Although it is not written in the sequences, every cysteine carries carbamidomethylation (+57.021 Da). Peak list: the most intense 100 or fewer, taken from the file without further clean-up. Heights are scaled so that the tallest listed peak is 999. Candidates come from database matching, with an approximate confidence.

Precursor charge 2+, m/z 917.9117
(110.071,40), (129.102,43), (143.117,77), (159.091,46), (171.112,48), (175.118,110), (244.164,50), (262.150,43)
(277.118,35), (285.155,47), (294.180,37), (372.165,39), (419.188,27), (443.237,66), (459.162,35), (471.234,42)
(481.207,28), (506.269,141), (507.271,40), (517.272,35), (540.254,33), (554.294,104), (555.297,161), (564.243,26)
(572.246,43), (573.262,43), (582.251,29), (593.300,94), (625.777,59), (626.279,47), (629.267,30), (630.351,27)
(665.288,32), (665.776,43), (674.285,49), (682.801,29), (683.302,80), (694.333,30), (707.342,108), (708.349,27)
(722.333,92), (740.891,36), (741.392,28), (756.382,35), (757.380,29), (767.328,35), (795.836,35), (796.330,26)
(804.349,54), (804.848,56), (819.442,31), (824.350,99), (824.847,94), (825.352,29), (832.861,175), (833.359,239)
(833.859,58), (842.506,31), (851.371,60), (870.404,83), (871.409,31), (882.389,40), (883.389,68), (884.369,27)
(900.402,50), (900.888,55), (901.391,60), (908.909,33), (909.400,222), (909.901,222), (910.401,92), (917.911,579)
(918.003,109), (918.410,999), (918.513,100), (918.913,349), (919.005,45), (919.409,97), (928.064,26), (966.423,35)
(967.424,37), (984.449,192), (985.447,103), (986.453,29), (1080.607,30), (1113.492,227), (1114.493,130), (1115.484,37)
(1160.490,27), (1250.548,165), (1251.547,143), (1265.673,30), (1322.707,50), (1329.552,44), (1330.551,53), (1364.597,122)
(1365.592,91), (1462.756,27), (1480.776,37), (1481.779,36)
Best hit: AVGGWNHENYNSPFSR, 99%
Mods: none
Precursor error: -5.1 ppm
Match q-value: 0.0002
From protein: Acidic mammalian chitinase-like (LOC116307680, A0A6P8J1N3)
Neutral mass: 1833.809 Da
Order not fixed by the main ion series: P13-F14
Peak labels: precursor^2+ iso1 at 918.41, precursor^2+ at 917.91, precursor^2+ iso2 at 918.91, b8-H2O at 833.36, y9 at 1113.49, precursor-NH3^2+ at 909.40, precursor-NH3^2+ iso1 at 909.90, y8 at 984.45, y14^2+ at 832.86, y10 at 1250.55, y10 iso1 at 1251.55, y4 at 506.27, y9 iso1 at 1114.49, y11 at 1364.60, y1 at 175.12, y6 at 707.34, y8 iso1 at 985.45, y14-NH3^2+ at 824.35, precursor^2+ iso3 at 919.41, y5 at 593.30, y14-NH3^2+ iso1 at 824.85, b7 at 722.33, precursor-NH3^2+ iso2 at 910.40, y11 iso1 at 1365.59, y7 at 870.40, a2 at 143.12, a5 at 443.24, b8 at 851.37, y10^2+ at 625.78, y13^2+ iso1 at 804.85, y13^2+ at 804.35, b12 iso1 at 1330.55, y11-NH3^2+ at 674.29, b2 at 171.11, y10^2+ iso1 at 626.28, b4 at 285.16, Imm-W at 159.09, b12 at 1329.55, y2 at 262.15, b5 at 471.23, y15^2+ at 882.39, y4 iso1 at 507.27, Imm-H at 110.07, y8-NH3 at 967.42, y12-NH3^2+ at 767.33, y13-NH3^2+ at 795.84, precursor-H2O^2+ at 908.91, b12^2+ at 665.29, y7 iso1 at 871.41, y8 iso2 at 986.45, y11^2+ at 682.80, y14-NH3^2+ iso2 at 825.35, SPFS internal at 419.19, y6 iso1 at 708.35

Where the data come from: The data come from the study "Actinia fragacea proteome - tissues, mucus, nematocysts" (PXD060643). Species sampled: Actinia fragacea. Digest: trypsin. Acquired on Q Exactive HF.